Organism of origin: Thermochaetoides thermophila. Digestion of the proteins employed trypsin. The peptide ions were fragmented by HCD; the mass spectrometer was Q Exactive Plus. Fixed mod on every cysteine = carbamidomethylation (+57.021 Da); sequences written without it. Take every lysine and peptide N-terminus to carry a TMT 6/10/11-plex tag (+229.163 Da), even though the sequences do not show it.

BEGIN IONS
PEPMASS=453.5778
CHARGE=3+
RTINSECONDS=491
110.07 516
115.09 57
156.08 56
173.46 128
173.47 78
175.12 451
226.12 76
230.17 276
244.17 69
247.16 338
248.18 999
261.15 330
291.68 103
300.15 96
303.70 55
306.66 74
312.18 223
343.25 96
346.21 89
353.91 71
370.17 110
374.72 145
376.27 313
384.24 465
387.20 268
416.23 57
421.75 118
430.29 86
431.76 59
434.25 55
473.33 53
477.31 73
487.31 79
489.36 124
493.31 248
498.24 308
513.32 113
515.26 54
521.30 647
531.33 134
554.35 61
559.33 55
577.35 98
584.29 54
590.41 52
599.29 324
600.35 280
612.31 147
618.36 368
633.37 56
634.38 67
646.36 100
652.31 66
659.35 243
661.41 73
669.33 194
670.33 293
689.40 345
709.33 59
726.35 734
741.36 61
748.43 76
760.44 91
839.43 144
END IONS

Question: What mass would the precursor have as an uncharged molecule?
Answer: Neutral mass = 3 × (m/z − 1.00728) = 1357.712 Da.

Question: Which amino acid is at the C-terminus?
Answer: R, that is, arginine.

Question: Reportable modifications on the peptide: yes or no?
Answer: Yes: deamidation on Q9.

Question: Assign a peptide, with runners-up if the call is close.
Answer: ISTSAATGQ[Deamidated]HR (prob. 0.98)

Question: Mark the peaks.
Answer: Imm-H = 110.07, y1 = 175.12, tag ion = 230.17, y5^2+ = 300.15, y2 = 312.18, b1 = 343.25, b2 = 430.29, y4 = 498.24, b3-H2O = 513.32, b3 = 531.33, y5 = 599.29, b4-H2O = 600.35, b4 = 618.36, y6-H2O = 652.31, a5 = 661.41, y6 = 670.33, b5 = 689.40, y7 = 741.36, b6 = 760.44

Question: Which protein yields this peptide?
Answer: Putative woronin body protein (CTHT_0014000, G0S1L2, Chaetomium thermophilum), residues 408 to 418.

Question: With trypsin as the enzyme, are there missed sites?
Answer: No site was missed.

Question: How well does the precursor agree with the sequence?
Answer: The calculated m/z comes out at 453.5790, for an error of -2.7 ppm.

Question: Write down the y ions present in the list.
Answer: y1, y2, y4, y5, y6 and y7.